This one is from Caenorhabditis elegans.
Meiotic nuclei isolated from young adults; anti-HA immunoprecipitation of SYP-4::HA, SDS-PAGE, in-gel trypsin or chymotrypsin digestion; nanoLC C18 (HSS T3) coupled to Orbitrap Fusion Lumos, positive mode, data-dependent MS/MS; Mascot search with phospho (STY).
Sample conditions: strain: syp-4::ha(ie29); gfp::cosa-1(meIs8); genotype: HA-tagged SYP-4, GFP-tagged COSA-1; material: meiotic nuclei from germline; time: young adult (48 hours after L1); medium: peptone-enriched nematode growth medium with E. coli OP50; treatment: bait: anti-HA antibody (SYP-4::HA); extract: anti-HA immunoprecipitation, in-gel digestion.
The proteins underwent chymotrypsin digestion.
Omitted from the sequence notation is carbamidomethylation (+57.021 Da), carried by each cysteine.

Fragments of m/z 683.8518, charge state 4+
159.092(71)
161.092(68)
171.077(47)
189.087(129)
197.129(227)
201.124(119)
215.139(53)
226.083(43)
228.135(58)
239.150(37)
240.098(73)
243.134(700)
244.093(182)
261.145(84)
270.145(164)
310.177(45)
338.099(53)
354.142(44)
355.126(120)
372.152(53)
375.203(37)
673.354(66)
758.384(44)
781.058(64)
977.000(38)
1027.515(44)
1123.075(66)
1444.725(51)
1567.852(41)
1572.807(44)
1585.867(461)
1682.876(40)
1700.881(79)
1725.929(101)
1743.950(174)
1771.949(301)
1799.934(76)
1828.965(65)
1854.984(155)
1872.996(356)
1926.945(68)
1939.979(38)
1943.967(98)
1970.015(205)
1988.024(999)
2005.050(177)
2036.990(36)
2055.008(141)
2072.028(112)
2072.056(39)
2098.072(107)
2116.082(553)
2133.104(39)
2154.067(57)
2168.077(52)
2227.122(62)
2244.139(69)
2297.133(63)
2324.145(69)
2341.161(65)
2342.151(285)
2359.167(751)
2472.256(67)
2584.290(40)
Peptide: STVQKEKKKREGADWTDQQDLEL
Match confidence: probable, 90%
PTMs: none
Calculated monoisotopic mass: 2731.3777 Da
Mass error: +0.1 ppm
Matched intensity: 73%
Backbone bonds with an ion: 10 of 22
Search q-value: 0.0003
Protein: Probable methylcrotonoyl-CoA carboxylase beta chain, mitochondrial (mccc-2, P34385)
Position in protein: 528-550
Organism: Caenorhabditis elegans
Explained peaks:
159.092(71) Imm-W
161.092(68) a(2)
171.077(47) b(2)-H2O
189.087(129) b(2)
197.129(227) unknown
201.124(119) int. TV
215.139(53) unknown
226.083(43) unknown
228.135(58) int. VQ
239.150(37) unknown
240.098(73) unknown
243.134(700) y(2)-H2O
244.093(182) int. DQ
261.145(84) y(2)
270.145(164) b(3)-H2O
310.177(45) unknown
338.099(53) unknown
354.142(44) unknown
355.126(120) unknown
372.152(53) int. DQQ
375.203(37) unknown
673.354(66) b(6)
758.384(44) unknown
781.058(64) unknown
977.000(38) unknown
1027.515(44) unknown
1123.075(66) unknown
1444.725(51) unknown
1567.852(41) b(14)-H2O
1572.807(44) unknown
1585.867(461) b(14)
1682.876(40) unknown
1700.881(79) unknown
1725.929(101) unknown
1743.950(174) a(15)
1771.949(301) b(15)
1799.934(76) unknown
1828.965(65) unknown
1854.984(155) b(16)-H2O
1872.996(356) b(16)
1926.945(68) unknown
1939.979(38) unknown
1943.967(98) unknown
1970.015(205) b(17)-H2O
1988.024(999) b(17)
2005.050(177) unknown
2036.990(36) unknown
2055.008(141) unknown
2072.028(112) unknown
2072.056(39) unknown
2098.072(107) b(18)-H2O
2116.082(553) b(18)
2133.104(39) unknown
2154.067(57) unknown
2168.077(52) unknown
2227.122(62) b(19)-NH3
2244.139(69) b(19)
2297.133(63) unknown
2324.145(69) unknown
2341.161(65) b(20)-H2O
2342.151(285) b(20)-NH3
2359.167(751) b(20)
2472.256(67) b(21)
2584.290(40) b(22)-NH3